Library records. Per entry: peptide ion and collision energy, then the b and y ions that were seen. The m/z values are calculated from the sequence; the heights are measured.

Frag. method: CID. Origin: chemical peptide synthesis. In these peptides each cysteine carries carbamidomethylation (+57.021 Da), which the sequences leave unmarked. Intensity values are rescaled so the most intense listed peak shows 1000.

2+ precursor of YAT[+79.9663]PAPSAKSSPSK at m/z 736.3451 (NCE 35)
234.1448=10 (y(2))
235.1077=70 (b(2))
331.1976=110 (y(3))
416.1217=470 (b(3))
418.2296=60 (y(4))
444.7429=320 (y(9)^2)
480.2614=20 (y(10)^2)
484.2179=20 (b(9)^2)
505.2617=100 (y(5))
513.1745=10 (b(4))
527.7339=40 (b(10)^2)
528.7878=540 (y(11)^2)
571.2499=520 (b(11)^2)
584.2116=150 (b(5))
619.2949=360 (y(12)^2)
633.3566=80 (y(6))
654.8134=70 (y(13)^2)
663.2923=60 (b(13)^2)
681.2643=40 (b(6))
704.3937=210 (y(7))
768.2964=20 (b(7))
791.4258=30 (y(8))
888.4785=880 (y(9))
959.5156=60 (y(10))
967.4285=40 (b(9))
1056.5684=1000 (y(11))
1141.4926=80 (b(11))
1238.5453=10 (b(12))
1325.5773=30 (b(13))

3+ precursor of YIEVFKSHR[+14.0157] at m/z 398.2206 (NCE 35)
189.1346=10 (y(1))
277.1547=100 (b(2))
344.6981=40 (y(5)^2)
413.2256=30 (y(3))
458.7536=1000 (y(7)^2)
515.2957=140 (y(8)^2)
541.3205=10 (y(4))

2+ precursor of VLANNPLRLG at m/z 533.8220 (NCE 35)
189.1234=140 (y(2))
213.1598=10 (b(2))
278.1843=30 (y(5)^2)
335.2057=20 (y(6)^2)
345.2245=210 (y(3))
398.2398=300 (b(4))
427.7458=40 (y(8)^2)
439.7640=980 (b(8)^2)
458.3085=80 (y(4))
484.2878=90 (y(9)^2)
496.3060=560 (b(9)^2)
512.2827=390 (b(5))
555.3613=1000 (y(5))
609.3355=20 (b(6))
669.4042=810 (y(6))
722.4196=140 (b(7))
854.4843=20 (y(8))
878.5207=420 (b(8))
967.5684=10 (y(9))

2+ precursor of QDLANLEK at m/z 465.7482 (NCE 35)
147.1128=140 (y(1))
244.0928=150 (b(2))
276.1554=280 (y(2))
344.2054=190 (y(6)^2)
357.1768=140 (b(3))
389.2395=470 (y(3))
401.7189=20 (y(7)^2)
428.2140=50 (b(4))
503.2824=1000 (y(4))
542.2569=30 (b(5))
574.3195=800 (y(5))
655.3409=50 (b(6))
687.4036=310 (y(6))
784.3835=50 (b(7))
802.4305=60 (y(7))